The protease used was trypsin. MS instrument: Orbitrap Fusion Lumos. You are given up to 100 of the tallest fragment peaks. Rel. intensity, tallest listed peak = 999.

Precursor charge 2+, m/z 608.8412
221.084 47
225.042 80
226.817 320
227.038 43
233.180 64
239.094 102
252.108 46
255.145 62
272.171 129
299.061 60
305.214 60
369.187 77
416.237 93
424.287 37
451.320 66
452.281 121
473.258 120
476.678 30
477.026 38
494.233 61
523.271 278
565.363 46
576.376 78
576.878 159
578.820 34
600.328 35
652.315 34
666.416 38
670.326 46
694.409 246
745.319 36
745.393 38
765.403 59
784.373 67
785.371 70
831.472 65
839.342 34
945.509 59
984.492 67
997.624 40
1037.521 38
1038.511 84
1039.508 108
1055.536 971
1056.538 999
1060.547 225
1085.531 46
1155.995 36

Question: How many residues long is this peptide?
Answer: It contains 7 residues.

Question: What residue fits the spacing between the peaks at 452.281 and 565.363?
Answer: gap=113.082; residue=leucine or isoleucine (L/I); residue mass=113.084

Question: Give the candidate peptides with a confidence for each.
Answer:
- (tmtpro)-FIEHNPR: 99%

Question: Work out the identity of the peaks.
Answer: {"y2-17": 255.145, "y2": 272.171, "cleaved tag": 305.214, "y3-17": 369.187, "b4(2+)": 416.237, "a1": 424.287, "b1": 452.281, "b5(2+)": 473.258, "IEHN internal": 494.233, "y4": 523.271, "b2": 565.363, "parent-17(2+)": 600.328, "y5": 652.315, "a3": 666.416, "b3": 694.409, "y6": 765.403, "b4": 831.472, "b5": 945.509}